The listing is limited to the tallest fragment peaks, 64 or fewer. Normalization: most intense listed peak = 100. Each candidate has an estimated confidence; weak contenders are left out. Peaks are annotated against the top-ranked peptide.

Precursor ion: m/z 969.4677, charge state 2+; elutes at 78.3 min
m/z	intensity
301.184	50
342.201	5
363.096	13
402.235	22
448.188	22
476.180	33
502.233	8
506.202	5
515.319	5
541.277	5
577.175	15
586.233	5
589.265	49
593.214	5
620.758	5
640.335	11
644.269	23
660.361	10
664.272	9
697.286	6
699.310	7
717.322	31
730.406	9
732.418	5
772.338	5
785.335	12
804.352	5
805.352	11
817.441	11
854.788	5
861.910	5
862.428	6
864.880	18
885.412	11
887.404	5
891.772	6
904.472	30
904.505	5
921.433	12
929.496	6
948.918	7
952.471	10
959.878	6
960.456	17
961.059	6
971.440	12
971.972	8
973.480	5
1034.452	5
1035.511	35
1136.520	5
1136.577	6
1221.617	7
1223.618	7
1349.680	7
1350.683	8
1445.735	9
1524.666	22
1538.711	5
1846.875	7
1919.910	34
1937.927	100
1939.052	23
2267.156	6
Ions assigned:
301.18 y3 +PGK
402.24 y4 +T
515.32 y5 +L
730.41 y8 +GSA
817.44 y9 +S
904.47 y10 +S
1035.51 y11 +M
1221.62 y13 +SV
1349.68 y14 +Q
363.10 b3 +SC(+57.02)D
476.18 b4 +I
589.27 b5 +L
717.32 b6 +Q
804.35 b7 +S
1034.45 b9 +VM
1445.74 y15-NH3
699.31 b6-H2O
885.41 b8-H2O
448.19 a4
960.46 precursor-H2O²⁺
1937.93 precursor
342.20 int. DIL
502.23 int. C(+57.02)DIL
1350.68 y14 isotope
Best hit: SC(+57.02)DILQSVMSSGSALTPGK, 0.99
PTMs: carbamidomethylation on C2
Elemental formula: C79H136N22O30S2
Calculated mass: 1936.9234 Da
Mass error: -1.3 ppm
Cleavages seen: 12 of 18
Measured neutral mass: 1936.921 Da

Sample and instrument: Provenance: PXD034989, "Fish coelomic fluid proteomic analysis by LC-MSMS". Whole fluids stacked on NuPAGE gel and in-gel trypsin digested; HPLC fractions digested in solution. nanoLC on Aurora C18 column with 120 min (fluids) or 40 min (fractions) gradient, timsTOF Pro PASEF DDA. Digestion enzyme: trypsin. Which instrument? timsTOF Pro.